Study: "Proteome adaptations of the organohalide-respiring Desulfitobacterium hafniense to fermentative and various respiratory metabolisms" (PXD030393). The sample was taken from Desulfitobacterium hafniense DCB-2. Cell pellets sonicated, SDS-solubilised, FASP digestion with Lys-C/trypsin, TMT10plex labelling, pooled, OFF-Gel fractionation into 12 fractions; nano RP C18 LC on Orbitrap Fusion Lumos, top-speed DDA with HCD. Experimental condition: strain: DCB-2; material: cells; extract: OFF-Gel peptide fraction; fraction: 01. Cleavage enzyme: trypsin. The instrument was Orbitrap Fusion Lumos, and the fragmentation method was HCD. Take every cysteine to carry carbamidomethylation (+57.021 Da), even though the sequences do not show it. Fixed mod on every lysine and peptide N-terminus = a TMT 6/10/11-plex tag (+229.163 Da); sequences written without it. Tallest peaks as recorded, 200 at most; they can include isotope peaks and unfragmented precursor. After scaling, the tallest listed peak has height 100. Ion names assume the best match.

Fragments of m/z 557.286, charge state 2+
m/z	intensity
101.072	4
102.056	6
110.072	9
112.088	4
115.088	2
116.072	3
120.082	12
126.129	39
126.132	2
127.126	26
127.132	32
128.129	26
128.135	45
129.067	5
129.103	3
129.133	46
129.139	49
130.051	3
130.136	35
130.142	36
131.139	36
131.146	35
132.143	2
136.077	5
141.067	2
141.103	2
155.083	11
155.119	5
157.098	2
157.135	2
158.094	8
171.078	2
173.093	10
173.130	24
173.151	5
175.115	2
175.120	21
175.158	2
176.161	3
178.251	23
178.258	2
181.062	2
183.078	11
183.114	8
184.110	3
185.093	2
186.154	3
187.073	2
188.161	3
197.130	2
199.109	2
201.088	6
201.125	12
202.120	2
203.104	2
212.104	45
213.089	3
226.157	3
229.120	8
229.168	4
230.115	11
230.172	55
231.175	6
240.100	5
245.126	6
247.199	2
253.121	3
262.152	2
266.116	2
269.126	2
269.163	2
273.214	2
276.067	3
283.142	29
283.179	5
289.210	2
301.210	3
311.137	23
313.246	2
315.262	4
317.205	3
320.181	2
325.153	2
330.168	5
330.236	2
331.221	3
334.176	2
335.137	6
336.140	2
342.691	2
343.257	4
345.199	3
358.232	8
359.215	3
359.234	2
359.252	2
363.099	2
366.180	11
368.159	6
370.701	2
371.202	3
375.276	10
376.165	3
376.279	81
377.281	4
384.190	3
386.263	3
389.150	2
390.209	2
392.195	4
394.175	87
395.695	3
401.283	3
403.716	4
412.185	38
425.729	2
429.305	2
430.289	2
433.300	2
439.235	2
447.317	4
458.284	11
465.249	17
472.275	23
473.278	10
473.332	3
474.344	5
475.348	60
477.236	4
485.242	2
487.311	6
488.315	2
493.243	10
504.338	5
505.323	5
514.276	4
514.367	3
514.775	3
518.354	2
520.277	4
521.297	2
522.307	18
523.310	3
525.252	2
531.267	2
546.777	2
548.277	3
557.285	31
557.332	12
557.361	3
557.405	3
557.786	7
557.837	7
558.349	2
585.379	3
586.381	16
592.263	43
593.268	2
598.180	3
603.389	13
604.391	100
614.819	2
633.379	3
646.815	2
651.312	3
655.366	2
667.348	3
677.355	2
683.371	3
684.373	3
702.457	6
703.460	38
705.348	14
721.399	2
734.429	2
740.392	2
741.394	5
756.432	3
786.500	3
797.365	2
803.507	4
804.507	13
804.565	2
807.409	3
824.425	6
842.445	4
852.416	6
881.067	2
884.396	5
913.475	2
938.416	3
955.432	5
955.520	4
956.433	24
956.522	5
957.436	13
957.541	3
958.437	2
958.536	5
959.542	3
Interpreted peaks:
| m/z | ion |
|---|---|
| 112.09 | Imm-R-NH3 |
| 120.08 | Imm-F |
| 126.13 | tag reporter |
| 126.13 | tag reporter |
| 127.13 | tag reporter |
| 127.13 | tag reporter |
| 128.13 | tag reporter |
| 128.14 | tag reporter |
| 129.13 | tag reporter |
| 129.14 | tag reporter |
| 130.14 | tag reporter |
| 130.14 | tag reporter |
| 131.14 | tag reporter |
| 131.15 | tag reporter |
| 132.14 | tag reporter M+1 |
| 158.09 | y1-NH3 |
| 175.12 | y1 |
| 230.17 | cleaved tag |
| 231.18 | cleaved tag M+1 |
| 245.13 | y2-NH3 |
| 262.15 | y2 |
| 289.21 | a1 |
| 317.21 | b1 |
| 392.20 | y3-NH3 |
| 477.24 | b2 |
| 522.31 | y4 |
| 523.31 | y4 M+1 |
| 548.28 | p-H2O++ |
| 557.29 | p++ |
| 592.26 | b3 |
| 593.27 | b3 M+1 |
| 677.36 | a4 |
| 705.35 | b4 |
| 797.37 | y6 |
| 824.43 | a5 |
| 852.42 | b5 |
Candidate sequences: {"SCDIFSR": "good"}
Monoisotopic mass: 1112.5487 Da
Backbone bonds with an ion: 6 of 6
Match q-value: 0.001
Protein: ATP-dependent Clp protease proteolytic subunit 1 (clpP1, Q250C6)
Location: 18-24
Protein's organism: Desulfitobacterium hafniense
Measured neutral mass: 1112.557 Da
Residues whose order the peaks leave open: none